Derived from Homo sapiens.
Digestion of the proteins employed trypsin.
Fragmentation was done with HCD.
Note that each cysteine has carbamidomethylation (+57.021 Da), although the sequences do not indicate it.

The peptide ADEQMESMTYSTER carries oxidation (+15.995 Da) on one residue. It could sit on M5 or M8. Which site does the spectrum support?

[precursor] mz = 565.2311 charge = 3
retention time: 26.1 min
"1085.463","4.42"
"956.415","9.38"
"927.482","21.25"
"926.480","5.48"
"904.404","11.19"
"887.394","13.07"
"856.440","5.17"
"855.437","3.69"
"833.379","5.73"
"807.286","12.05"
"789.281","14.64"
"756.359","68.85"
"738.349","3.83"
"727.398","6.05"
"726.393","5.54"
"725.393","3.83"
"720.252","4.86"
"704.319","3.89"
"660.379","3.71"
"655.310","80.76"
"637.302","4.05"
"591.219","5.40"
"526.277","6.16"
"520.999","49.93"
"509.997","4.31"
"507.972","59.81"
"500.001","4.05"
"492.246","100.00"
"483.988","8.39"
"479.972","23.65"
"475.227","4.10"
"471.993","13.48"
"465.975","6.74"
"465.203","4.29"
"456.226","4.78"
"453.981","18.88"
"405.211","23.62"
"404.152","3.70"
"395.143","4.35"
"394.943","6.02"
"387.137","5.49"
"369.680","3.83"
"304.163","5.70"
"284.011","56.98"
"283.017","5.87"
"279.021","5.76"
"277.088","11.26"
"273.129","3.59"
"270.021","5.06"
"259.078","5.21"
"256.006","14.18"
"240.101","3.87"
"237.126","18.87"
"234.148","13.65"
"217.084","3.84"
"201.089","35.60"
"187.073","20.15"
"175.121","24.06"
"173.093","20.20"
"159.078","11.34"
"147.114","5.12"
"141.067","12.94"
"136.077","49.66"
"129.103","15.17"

Placement on M5 fits b5 at 591.219, b7 at 807.286 and y7 at 887.394; placement on M8 does not. The peptide is ADEQM[+15.9949]ESMTYSTER, with the modification on M5.

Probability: 0.99
Peak identities: 136.08 is imm(Y); 159.08 is a2; 175.12 is y1; 187.07 is b2; 217.08 is internal-ES; 259.08 is internal-M[+15.9949]E-H2O; 277.09 is internal-M[+15.9949]E; 304.16 is y2; 369.68 is y6-H2O^2; 405.21 is y3; 475.23 is y4-NH3; 492.25 is y4; 591.22 is b5; 637.30 is y5-H2O; 655.31 is y5; 720.25 is b6; 738.35 is y6-H2O; 756.36 is y6; 789.28 is b7-H2O; 807.29 is b7; 887.39 is y7; 956.42 is y8-H2O; 1085.46 is y9-H2O